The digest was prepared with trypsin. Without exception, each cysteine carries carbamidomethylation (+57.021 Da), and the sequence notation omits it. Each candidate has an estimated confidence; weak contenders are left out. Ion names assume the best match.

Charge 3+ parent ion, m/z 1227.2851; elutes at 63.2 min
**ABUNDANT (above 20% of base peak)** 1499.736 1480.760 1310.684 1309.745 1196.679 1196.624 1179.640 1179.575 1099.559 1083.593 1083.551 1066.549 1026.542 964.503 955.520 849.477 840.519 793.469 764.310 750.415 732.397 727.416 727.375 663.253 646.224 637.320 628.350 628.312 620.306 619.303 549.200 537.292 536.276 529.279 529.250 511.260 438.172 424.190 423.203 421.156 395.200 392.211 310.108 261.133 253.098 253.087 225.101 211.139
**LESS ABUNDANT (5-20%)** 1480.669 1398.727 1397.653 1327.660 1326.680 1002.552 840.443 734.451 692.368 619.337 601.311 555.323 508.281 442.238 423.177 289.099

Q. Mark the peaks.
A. 225.101: a2, 253.098: b2, 289.099: CQ internal, 392.211: y4, 421.156: PYC internal, 423.203: b4, 511.260: y5-18, 529.279: y5, 536.276: b5, 628.350: y6, 637.320: b6, 663.253: PYCQN internal, 727.416: y7, 732.397: b7-18, 750.415: b7, 849.477: b8, 955.520: y9, 964.503: b9, 1026.542: y10, 1066.549: y11-17, 1083.593: y11, 1179.640: y12-17, 1196.679: y12, 1309.745: y13, 1326.680: b12, 1327.660: b24(2+), 1480.760: b14-18

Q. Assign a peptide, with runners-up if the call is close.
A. DHGLLTIVDNTFATPYCQNPLLLGADIVVHSGTK, probability 99%

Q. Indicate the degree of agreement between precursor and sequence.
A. Calculation gives m/z 1227.2978, hence an error of -10.4 ppm.

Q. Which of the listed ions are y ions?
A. y4, y5, y6, y7, y9, y10, y11, y12 and y13.